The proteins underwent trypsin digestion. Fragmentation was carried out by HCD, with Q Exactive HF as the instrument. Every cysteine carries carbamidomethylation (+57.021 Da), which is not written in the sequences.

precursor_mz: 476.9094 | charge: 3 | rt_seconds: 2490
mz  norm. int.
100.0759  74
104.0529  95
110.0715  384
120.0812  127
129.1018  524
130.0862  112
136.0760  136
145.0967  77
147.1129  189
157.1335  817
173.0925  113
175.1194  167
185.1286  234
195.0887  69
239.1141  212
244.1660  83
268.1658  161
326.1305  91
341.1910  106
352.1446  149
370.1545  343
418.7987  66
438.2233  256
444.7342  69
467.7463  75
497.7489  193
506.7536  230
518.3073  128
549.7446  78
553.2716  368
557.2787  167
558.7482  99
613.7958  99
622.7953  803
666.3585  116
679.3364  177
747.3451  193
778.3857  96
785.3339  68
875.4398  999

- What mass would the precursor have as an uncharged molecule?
  In daltons, 1427.706, from (m/z − 1.00728) × 3.

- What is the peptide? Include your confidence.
  ALMTHPMETGGRK, 99%

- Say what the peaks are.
  104.0529 -> imm M | 110.0715 -> imm H | 129.1018 -> y1-H2O | 130.0862 -> y1-NH3 | 147.1129 -> y1 | 157.1335 -> a2 | 185.1286 -> b2 | 239.1141 -> int(TH) | 352.1446 -> int(MTH-H2O) | 370.1545 -> int(MTH) | 438.2233 -> y8^2+ | 497.7489 -> y9-H2O^2+ | 506.7536 -> y9^2+ | 518.3073 -> y5 | 557.2787 -> y10^2+ | 613.7958 -> y11-H2O^2+ | 622.7953 -> y11^2+ | 679.3364 -> y12^2+ | 778.3857 -> y7 | 875.4398 -> y8

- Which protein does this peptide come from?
  Thiosulfate oxidation carrier complex protein SoxZ (soxZ, A0A9E4U2B4, Candidatus Thiodiazotropha), residues 20 to 32.

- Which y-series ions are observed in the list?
  y1, y5, y7, y8, y9, y10, y11 and y12.